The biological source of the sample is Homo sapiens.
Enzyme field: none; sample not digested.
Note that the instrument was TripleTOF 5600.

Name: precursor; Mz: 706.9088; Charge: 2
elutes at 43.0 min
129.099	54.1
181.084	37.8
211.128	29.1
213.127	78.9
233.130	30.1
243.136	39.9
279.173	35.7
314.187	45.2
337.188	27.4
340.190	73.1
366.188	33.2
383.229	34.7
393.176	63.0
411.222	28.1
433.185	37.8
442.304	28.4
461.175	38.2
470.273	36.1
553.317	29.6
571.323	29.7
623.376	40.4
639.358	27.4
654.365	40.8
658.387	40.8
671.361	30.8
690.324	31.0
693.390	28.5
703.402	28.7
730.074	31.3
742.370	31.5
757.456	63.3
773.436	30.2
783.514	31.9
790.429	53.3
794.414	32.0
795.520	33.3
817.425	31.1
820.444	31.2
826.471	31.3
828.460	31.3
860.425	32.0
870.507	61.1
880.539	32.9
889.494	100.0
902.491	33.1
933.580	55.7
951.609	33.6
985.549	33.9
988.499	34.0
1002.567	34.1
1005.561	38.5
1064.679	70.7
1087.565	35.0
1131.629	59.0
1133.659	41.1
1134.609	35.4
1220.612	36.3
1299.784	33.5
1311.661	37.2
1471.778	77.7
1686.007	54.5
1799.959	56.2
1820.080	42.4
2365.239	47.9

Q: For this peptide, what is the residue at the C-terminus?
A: That is asparagine (N).

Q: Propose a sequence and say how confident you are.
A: APLEIVSKLLSEN
Estimated probability: 0.99

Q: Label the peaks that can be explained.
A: 383.229 is a4 | 411.222 is b4 | 623.376 is b6 | 703.402 is y6 | 790.429 is y7 | 889.494 is y8 | 933.580 is b9-H2O | 985.549 is y9-NH3 | 1002.567 is y9 | 1064.679 is b10 | 1131.629 is y10

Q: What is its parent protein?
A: C-Maf-inducing protein (CMIP, Q8IY22), residues 202 to 214.

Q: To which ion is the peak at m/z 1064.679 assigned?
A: At m/z 1064.679 the ion is b10, which denotes the first 10 residues (APLEIVSKLL), charge 1+.

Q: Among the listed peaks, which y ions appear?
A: y6, y7, y8, y9 and y10.